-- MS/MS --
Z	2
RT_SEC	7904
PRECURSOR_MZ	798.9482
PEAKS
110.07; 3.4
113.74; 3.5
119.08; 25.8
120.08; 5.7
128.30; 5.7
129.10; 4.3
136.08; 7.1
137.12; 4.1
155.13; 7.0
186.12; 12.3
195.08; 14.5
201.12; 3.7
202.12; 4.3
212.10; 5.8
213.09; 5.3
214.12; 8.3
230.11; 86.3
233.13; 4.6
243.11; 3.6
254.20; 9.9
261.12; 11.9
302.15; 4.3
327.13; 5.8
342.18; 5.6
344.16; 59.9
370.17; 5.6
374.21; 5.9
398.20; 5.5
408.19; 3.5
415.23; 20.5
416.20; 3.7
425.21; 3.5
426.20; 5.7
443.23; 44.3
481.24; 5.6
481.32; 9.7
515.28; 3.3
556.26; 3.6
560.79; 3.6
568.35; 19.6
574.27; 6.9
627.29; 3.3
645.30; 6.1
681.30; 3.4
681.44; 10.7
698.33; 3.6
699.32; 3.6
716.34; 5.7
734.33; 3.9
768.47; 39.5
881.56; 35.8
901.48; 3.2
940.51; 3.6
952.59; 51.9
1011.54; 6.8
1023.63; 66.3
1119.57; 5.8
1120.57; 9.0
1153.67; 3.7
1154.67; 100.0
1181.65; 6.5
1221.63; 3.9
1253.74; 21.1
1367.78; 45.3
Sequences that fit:
- TQNVMAALSISNIVK[+8.0142], secure
Monoisotopic mass: 1595.8796 Da; Precursor error: +1.4 ppm; Matched intensity: 81%; Bonds covered: 12 of 14; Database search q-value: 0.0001; Protein: T-complex protein 1 subunit alpha (CCT1, P12613)
Annotated peaks:
  137.12 y1-H2O
  155.13 y1
  186.12 NV-CO internal
  201.12 LS internal
  202.12 a2
  212.10 b2-H2O
  213.09 b2-NH3
  214.12 NV internal
  230.11 b2
  243.11 QN internal
  254.20 y2
  302.15 VMA internal
  327.13 b3-NH3
  342.18 QNV internal
  344.16 b3
  415.23 a4
  416.20 NVMA internal
  425.21 b4-H2O
  426.20 b4-NH3
  443.23 b4
  481.32 y4
  556.26 b5-H2O
  568.35 y5
  574.27 b5
  627.29 b6-H2O
  645.30 b6
  681.44 y6
  698.33 b7-H2O
  699.32 b7-NH3
  716.34 b7
  768.47 y7
  881.56 y8
  952.59 y9
  1023.63 y10
  1154.67 y11
  1253.74 y12
  1367.78 y13

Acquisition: Biological source: Drosophila melanogaster. Cleavage enzyme: trypsin. Fragmentation was carried out by HCD, with Q Exactive Plus as the instrument.